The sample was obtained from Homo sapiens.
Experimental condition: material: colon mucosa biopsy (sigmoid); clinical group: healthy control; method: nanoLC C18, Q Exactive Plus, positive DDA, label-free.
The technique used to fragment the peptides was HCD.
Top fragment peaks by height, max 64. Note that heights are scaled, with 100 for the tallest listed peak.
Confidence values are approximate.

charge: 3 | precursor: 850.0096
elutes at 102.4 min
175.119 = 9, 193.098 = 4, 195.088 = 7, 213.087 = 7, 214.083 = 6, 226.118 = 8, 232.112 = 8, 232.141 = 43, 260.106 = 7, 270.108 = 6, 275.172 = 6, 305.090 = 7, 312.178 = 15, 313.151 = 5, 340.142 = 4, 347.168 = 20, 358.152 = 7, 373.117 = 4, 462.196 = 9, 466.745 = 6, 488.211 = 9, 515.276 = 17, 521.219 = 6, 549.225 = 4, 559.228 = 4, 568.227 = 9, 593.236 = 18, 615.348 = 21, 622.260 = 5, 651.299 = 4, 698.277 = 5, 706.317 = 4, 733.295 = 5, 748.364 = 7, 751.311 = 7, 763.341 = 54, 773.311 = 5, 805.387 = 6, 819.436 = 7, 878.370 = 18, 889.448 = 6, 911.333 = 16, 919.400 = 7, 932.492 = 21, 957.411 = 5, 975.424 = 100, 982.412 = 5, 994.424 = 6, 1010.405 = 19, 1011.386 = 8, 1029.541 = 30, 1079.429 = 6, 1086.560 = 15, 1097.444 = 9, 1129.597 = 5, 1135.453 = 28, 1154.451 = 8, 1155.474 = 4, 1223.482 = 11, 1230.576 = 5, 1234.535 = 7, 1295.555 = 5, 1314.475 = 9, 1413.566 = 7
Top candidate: GYYHTEC[Carbamidomethyl]VSGC[Carbamidomethyl]VC[Carbamidomethyl]PDGLMDDGR - 98%
Elemental formula: C103H154N30O38S4
Intensity explained: 66%
Backbone bonds with an ion: 18 of 21
From protein: Mucin-2 (MUC2, Q02817)
Position in protein: 790-811
Observed mass: 2547.007 Da
Order taken from the database: G1-H4
Marked peaks:
m/z 175.119: y1 +R
m/z 232.141: y2 +G
m/z 347.168: y3 +D
m/z 462.196: y4 +D
m/z 593.236: y5 +M
m/z 706.317: y6 +L
m/z 763.341: y7 +G
m/z 878.370: y8 +D
m/z 975.424: y9 +P
m/z 488.211: y9^2
m/z 1135.453: y10 +C[Carbamidomethyl]
m/z 568.227: y10^2
m/z 1234.535: y11 +V
m/z 521.219: b4
m/z 622.260: b5 +T
m/z 751.311: b6 +E
m/z 911.333: b7 +C[Carbamidomethyl]
m/z 1010.405: b8 +V
m/z 1097.444: b9 +S
m/z 549.225: b9^2
m/z 1154.451: b10 +G
m/z 1314.475: b11 +C[Carbamidomethyl]
m/z 1413.566: b12 +V
m/z 957.411: y9-18
m/z 559.228: y10-18^2
m/z 1155.474: y20-18^2
m/z 733.295: b6-18
m/z 1079.429: b9-18
m/z 698.277: b12-18^2
m/z 193.098: a2
m/z 982.412: a8
m/z 213.087: internal PD
m/z 232.112: internal C[Carbamidomethyl]V-28
m/z 260.106: internal C[Carbamidomethyl]V
m/z 270.108: internal PDG
m/z 305.090: internal SGC[Carbamidomethyl]
m/z 373.117: internal C[Carbamidomethyl]PD